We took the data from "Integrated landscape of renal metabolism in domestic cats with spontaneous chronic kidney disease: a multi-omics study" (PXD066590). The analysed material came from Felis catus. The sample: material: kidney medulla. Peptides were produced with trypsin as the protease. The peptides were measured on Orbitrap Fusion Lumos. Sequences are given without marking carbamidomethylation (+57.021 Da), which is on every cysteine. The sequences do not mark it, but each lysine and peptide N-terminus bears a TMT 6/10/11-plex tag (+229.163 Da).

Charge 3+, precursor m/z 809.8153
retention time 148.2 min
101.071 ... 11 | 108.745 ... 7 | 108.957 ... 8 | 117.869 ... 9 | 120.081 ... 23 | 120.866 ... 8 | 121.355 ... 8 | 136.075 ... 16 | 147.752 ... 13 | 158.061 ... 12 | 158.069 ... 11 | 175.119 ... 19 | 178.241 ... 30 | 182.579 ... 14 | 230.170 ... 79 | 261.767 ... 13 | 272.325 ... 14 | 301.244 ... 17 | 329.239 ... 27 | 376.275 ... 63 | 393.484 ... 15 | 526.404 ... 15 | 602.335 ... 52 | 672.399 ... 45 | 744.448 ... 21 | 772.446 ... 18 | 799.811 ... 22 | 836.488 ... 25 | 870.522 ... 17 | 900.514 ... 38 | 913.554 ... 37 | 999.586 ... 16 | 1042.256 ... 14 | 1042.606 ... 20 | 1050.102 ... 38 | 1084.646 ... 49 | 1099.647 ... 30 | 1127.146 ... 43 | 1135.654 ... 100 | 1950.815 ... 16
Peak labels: 175.119 (y1 +R), 1084.646 (y10), 913.554 (y15^2+), 1050.102 (y18^2+ +SAD), 329.239 (b1 +V), 602.335 (b4 +SAD), 772.446 (b6 +LG), 672.399 (b9^2+ +VKD), 836.488 (b12^2+ +SLQ), 900.514 (b13^2+ +Q), 301.244 (a1), 744.448 (a6), 101.071 (Q immonium), 230.170 (intact tag)
Proposed sequence: VSADLGVKDSLQQLLGAVR (90%)
Mass error: -0.9 ppm | Share of listed intensity explained: 46% | Bonds covered: 7 of 18 | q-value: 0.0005 | From protein: Sepiapterin reductase (SPR, A0ABI7XKL8) | Protein positions: 72-90 | Protein's organism: Felis catus | Observed mass: 2426.424 Da | Stretches of unproven order: S2-D4, L5-G6, V7-D9, S10-Q12, L14-V18